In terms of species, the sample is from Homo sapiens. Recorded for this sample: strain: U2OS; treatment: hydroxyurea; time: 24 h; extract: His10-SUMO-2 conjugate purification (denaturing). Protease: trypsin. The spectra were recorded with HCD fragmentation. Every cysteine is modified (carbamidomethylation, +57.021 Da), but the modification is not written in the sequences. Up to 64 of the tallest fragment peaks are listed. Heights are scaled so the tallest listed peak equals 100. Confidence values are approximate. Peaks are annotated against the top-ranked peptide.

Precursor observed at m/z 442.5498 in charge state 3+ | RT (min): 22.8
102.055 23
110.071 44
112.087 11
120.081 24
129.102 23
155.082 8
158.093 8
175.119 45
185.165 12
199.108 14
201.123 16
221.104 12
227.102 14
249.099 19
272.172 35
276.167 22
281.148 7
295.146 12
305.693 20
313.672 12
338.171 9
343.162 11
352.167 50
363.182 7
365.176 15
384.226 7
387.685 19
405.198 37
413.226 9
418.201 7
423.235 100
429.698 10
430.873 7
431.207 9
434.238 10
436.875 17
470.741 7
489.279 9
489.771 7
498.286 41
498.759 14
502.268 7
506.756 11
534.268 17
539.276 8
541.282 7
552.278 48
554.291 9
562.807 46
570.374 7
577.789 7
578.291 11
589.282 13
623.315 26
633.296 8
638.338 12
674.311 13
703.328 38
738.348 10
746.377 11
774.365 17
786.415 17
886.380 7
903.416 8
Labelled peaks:
- y3, 423.24
- b6++, 352.17
- y4, 552.28
- y1, 175.12
- H immonium, 110.07
- b6, 703.33
- b3, 405.20
- y5, 623.32
- F immonium, 120.08
- E immonium, 102.06
- y2, 276.17
- b7++, 387.69
- b2, 249.10
- precursor-NH3+++, 436.88
- y4-H2O, 534.27
- b7, 774.37
- b5, 589.28
- a2, 221.10
- b5++, 295.15
- R-NH3 immonium, 112.09
- b6-H2O++, 343.16
- y9++, 539.28
- y1-NH3, 158.09
- b8-NH3, 886.38
Possible sequences:
1. [Gln->pyro-Glu]-QHRPSNAEFTR (0.99)
PTMs: cyclisation to pyroglutamate on the N-terminus
Formula: C56H84N20O18
Calculated monoisotopic mass: 1324.6272 Da
Precursor mass error: +0.2 ppm
From protein: Protein SLX4IP (SLX4IP, Q5VYV7)
Protein's organism: Homo sapiens